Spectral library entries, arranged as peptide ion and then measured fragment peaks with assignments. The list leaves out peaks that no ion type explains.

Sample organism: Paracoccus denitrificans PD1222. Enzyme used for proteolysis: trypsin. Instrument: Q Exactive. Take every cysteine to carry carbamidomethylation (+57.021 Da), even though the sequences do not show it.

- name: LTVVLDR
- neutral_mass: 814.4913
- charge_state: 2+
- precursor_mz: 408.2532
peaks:
[72.08,437] = imm V
[74.06,35] = imm T
[86.10,999] = imm L/I
[88.04,12] = imm D
[112.09,23] = imm R-NH3
[158.09,14] = y1-NH3
[171.15,55] = internal VV-CO
[173.13,175] = internal TV-CO
[175.12,279] = y1
[183.11,33] = internal TV-H2O
[187.14,269] = a2
[197.13,114] = b2-H2O
[199.14,58] = internal VV
[201.12,58] = internal TV
[215.14,155] = b2
[273.12,43] = y2-NH3
[290.15,23] = y2
[296.20,52] = b3-H2O
[386.20,35] = y3-NH3
[403.23,132] = y3
[502.30,269] = y4
[601.37,340] = y5
[702.41,134] = y6
Match confidence: high

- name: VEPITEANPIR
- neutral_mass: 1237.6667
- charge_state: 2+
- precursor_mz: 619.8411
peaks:
[86.10,611] = imm L/I
[102.06,107] = imm E
[175.12,233] = y1
[183.15,934] = internal PI-CO
[197.13,45] = internal IT-H2O
[201.12,459] = a2
[211.14,442] = internal PI
[215.14,70] = internal IT
[229.12,262] = b2
[312.19,108] = internal PIT
[326.17,45] = b3
[385.26,126] = y3
[441.23,51] = internal EPIT
[496.78,138] = y9-H2O^2
[499.30,109] = y4
[505.79,418] = y9^2
[570.34,216] = y5
[699.38,225] = y6
[800.43,999] = y7
[913.51,155] = y8
[1010.56,471] = y9
Match confidence: high

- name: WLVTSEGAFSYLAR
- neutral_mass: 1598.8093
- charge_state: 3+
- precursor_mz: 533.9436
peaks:
[120.08,999] = imm F
[136.08,190] = imm Y
[159.09,37] = imm W
[175.12,119] = y1
[191.12,58] = internal AF-CO
[219.11,32] = internal AF
[246.16,35] = y2
[272.18,119] = a2
[300.17,44] = b2
[359.24,154] = y3
[522.30,115] = y4
[609.34,306] = y5
[756.40,148] = y6
Match confidence: high

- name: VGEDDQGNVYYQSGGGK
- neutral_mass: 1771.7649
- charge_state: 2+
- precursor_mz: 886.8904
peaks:
[157.10,180] = b2
[187.07,156] = internal GE
[261.16,232] = y3
[302.10,166] = internal GED
[318.18,264] = y4
[405.21,999] = y5
[516.24,147] = y6-NH3
[533.27,160] = y6
[696.33,903] = y7
[859.40,775] = y8
[958.46,228] = y9
[1129.53,706] = y11
Match confidence: high